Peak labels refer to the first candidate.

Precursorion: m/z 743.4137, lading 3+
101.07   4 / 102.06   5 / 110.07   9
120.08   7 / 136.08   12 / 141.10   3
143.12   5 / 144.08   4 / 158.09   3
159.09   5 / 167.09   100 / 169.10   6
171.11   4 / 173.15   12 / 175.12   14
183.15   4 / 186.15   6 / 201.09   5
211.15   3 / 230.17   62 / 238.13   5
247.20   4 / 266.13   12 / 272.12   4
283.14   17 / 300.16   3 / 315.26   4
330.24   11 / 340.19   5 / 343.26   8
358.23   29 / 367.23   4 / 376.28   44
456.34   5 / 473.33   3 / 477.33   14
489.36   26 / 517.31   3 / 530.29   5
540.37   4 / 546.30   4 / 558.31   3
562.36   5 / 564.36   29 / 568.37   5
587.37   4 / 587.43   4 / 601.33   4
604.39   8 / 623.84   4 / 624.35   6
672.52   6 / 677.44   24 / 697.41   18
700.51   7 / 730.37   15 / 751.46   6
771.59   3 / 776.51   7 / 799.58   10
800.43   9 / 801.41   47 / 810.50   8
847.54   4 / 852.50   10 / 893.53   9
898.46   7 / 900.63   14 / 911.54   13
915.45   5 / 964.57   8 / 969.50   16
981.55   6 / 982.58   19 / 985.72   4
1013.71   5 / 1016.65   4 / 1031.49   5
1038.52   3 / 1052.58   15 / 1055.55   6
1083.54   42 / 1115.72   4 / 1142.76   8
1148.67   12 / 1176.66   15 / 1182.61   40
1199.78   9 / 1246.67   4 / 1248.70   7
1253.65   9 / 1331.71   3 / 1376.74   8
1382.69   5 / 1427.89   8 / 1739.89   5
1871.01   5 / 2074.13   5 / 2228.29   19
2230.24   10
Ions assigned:
230.17 → tag ion
376.28 → y1+
358.23 → b1+
489.36 → y2+
982.58 → b7+
697.41 → b4+
1176.66 → b8+
1052.58 → y7+
911.54 → b6+
1148.67 → a8+
330.24 → a1+
852.50 → y5+
110.07 → immonium H
893.53 → b6-H2O+
1376.74 → b10+
604.39 → y3+
964.57 → b7-H2O+
810.50 → b5+
120.08 → immonium F
751.46 → y4+
981.55 → y6+
624.35 → y14+++
340.19 → PLE internal
102.06 → immonium E
1871.01 → y14+
568.37 → b3+
1739.89 → b13+
623.84 → y8++
101.07 → immonium Q
367.23 → y4-H2O++
540.37 → a3+
1246.67 → y8+
Possible peptides:
1. [TMT6plex]-QPLELTAH[Carbamidomethyl]AETFDIK[TMT6plex]: 90%
PTMs: a TMT 6/10/11-plex tag on the N-terminus, carbamidomethylation on H8 and a TMT 6/10/11-plex tag on K15
Error: -2.8 ppm
Source protein: Small ribosomal subunit protein uS9 (rpsI, Q0KED8)
Protein's organism: Cupriavidus necator
Stretches of unproven order: P2-L3

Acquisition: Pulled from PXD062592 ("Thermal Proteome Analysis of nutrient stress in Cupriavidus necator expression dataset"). Material from Cupriavidus necator H16 was analysed. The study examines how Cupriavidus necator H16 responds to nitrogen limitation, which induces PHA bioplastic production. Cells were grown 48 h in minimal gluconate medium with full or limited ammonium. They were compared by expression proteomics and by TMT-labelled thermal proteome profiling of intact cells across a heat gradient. Recorded for this sample: strain: H16; material: cells. Enzyme: trypsin. The mass spectrometer was Q Exactive. Note that fragments of known charge are reported as if singly charged.